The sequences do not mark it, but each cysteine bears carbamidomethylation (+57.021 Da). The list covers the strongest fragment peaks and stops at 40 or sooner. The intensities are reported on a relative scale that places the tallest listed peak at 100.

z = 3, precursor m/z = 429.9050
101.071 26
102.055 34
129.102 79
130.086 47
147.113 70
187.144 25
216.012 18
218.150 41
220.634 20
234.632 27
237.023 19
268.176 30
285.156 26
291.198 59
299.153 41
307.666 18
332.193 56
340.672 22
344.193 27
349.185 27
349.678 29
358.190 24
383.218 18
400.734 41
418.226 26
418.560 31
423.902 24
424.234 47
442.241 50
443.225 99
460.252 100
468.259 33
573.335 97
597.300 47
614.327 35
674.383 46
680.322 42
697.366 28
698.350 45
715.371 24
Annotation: y1 +K at 147.113, y2 +A at 218.150, y3 +N at 332.193, y4 +Q at 460.252, y5 +L at 573.335, y6 +T at 674.383, b5 at 614.327, b5^2 at 307.666, b6 +T at 715.371, b6^2 at 358.190, y1-18 at 129.102, y1-17 at 130.086, y4-18 at 442.241, y4-17 at 443.225, b2-17 at 268.176, b4-17 at 468.259, b4-17^2 at 234.632, b5-17 at 597.300, b5-17^2 at 299.153, b6-18 at 697.366, b6-17 at 698.350, b6-18^2 at 349.185, b6-17^2 at 349.678, p-18^3 at 423.902, p-17^3 at 424.234, Q immonium at 101.071, E immonium at 102.055
Candidate sequences:
#1 KRAEETLQNAK	almost certain, 99%
Modified residues: none | Elemental formula: C53H94N18O19 | Precursor mass error: -0.8 ppm | Explained intensity: 77% | Cleavages seen: 6 of 10 | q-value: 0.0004 | Protein match: ATP synthase epsilon chain (atpC, Q2STF0) | Species: Burkholderia thailandensis

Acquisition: Species in the dataset: Homo sapiens and Burkholderia thailandensis. Conditions of this sample: extract: total lysate (input); fraction: gel band 10. Protein cleavage by trypsin. Instrument = Q Exactive.